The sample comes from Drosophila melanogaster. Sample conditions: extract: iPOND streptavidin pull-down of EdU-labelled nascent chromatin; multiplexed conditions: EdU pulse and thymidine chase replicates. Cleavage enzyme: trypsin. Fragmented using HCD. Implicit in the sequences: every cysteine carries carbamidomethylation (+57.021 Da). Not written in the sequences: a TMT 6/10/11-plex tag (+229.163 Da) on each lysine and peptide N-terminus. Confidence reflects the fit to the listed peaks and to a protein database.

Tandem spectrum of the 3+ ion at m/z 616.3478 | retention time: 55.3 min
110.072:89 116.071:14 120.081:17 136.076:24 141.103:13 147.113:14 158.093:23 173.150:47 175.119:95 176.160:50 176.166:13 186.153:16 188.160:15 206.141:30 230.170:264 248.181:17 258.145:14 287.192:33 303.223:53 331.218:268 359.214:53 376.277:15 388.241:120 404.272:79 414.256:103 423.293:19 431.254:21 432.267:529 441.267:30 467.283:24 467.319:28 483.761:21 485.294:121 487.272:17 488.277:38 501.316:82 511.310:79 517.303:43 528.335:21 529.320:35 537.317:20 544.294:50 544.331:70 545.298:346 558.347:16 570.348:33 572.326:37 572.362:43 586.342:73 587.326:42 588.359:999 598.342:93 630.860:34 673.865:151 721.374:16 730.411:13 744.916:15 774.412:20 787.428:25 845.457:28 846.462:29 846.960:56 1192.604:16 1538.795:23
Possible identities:
- ELDKESADINVR 99%
PTMs: only the fixed ones; Molecular formula: C73[13C]8H137N19[15N]2O27; Precursor mass error: +0.7 ppm; Matched intensity: 24%; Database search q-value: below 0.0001; Organism: Drosophila melanogaster; Neutral mass: 1846.022 Da; Residues whose order the peaks leave open: L2-D3, K4-E5, S6-D8
Peak identities: 175.119 y1+; 501.316 y4+; 774.412 y7+; 630.860 y9++; 744.916 y11++; 359.214 b1+; 587.326 b3+; 537.317 b5++; 673.865 b8++; 730.411 b9++; 787.428 b10++; 158.093 y1-NH3+; 572.326 b6-NH3++; 331.218 a1+; 230.170 intact tag